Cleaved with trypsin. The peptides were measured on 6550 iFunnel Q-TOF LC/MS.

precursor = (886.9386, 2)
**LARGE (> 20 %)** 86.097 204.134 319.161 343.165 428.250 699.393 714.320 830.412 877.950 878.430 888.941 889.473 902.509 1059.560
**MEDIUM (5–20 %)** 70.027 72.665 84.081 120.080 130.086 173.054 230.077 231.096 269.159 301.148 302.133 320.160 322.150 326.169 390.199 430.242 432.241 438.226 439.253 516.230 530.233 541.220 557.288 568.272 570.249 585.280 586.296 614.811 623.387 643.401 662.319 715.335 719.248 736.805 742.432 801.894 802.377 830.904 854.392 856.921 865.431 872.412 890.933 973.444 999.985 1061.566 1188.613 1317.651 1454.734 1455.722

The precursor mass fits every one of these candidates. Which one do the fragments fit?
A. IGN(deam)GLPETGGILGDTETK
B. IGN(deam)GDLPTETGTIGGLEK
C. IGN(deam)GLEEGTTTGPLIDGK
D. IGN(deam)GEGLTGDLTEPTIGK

Answer: C

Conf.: highly likely, 95%
Peak identities:
Imm-K-NH3: 84.081
Imm-L/I: 86.097
y1-NH3: 130.086
int GN(deam): 173.054
y2: 204.134
int GN(deam)G: 230.077
y3-H2O: 301.148
y3-NH3: 302.133
y3: 319.161
b4: 343.165
y4: 432.241
int PLID: 439.253
a6: 557.288
b6-NH3: 568.272
b6: 585.280
y12-NH3++: 586.296
y7: 699.393
b7: 714.320
y16++: 801.894
y17++: 830.412
b9-H2O: 854.392
b9: 872.412
parent-H2O++: 877.950
parent-NH3++: 878.430
b10: 973.444
y11: 1059.560
y12: 1188.613
y13: 1317.651
b15: 1454.734